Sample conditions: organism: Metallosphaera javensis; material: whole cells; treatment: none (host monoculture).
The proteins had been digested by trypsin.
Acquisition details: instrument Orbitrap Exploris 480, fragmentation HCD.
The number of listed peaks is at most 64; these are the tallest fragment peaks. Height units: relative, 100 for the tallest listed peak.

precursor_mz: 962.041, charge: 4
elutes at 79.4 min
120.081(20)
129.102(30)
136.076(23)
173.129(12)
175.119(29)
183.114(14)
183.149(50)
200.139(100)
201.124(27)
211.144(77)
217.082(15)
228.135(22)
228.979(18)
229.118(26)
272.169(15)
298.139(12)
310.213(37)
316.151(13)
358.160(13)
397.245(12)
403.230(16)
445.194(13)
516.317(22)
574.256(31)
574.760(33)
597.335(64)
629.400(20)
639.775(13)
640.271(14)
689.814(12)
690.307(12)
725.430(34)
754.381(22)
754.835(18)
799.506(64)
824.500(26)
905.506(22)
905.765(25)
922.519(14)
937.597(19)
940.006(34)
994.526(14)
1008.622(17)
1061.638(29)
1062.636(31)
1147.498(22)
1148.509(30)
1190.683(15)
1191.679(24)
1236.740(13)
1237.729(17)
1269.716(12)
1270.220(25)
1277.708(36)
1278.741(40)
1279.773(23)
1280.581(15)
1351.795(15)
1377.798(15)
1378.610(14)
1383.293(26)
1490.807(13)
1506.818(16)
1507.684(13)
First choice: unknown